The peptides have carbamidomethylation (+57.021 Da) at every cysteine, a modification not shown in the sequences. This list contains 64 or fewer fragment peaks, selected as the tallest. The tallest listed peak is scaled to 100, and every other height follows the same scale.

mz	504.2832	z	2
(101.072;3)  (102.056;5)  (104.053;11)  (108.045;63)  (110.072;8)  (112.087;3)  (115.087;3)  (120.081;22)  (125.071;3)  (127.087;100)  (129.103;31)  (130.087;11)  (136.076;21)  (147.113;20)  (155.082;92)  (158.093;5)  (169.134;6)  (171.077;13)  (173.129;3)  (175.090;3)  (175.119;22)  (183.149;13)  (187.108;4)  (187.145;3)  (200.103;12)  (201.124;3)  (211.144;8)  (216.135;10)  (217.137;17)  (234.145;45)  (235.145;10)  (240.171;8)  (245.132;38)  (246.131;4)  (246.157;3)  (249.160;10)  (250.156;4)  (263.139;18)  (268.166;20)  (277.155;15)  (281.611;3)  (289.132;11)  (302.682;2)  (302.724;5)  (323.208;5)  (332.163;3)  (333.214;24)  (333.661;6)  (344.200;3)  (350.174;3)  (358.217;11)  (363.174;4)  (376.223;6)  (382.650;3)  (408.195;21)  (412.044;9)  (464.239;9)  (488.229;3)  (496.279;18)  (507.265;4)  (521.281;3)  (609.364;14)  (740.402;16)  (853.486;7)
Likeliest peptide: GPLMLYVSK
Chance of being right: 0.99
Elemental formula: C47H78N10O12S; Mass error: -0.3 ppm; Bond coverage: 7 of 8; Taxon: Neurospora crassa
Peak annotations: a2 at 127.09; b2 at 155.08; y2 at 234.15; int. LM at 245.13; y1-H2O at 129.10; y3 at 333.21; Y immonium at 136.08; int. MLY at 408.20; y1 at 147.11; b3 at 268.17; y4 at 496.28; int. YV at 263.14; int. LM-CO at 217.14; y6 at 740.40; int. LY at 277.16; y5 at 609.36; int. PL-CO at 183.15; y1-NH3 at 130.09; M immonium at 104.05; int. LML at 358.22; int. YV-CO at 235.15; y2-H2O at 216.14; int. LY-CO at 249.16; a3 at 240.17; int. PL at 211.14; y7 at 853.49; int. LYV at 376.22; int. VS at 187.11; int. MLYV at 507.27; b3-H2O at 250.16; int. YVS at 350.17; int. LMLY at 521.28; int. YVS-H2O at 332.16

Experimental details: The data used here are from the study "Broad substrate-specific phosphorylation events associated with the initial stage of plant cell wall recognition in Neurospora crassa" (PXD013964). The sample under study is from Neurospora crassa. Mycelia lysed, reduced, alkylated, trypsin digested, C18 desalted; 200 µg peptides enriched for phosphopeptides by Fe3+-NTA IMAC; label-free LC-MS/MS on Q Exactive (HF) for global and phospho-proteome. Sample details: strain: FGSC 2489; genotype: wild type; medium: Vogel's salts, pre-grown on 2% sucrose; treatment: glucomannodextrins; dose: 2 mM; time: 2 minute; extract: IMAC phosphopeptide enrichment. The digest was prepared with trypsin.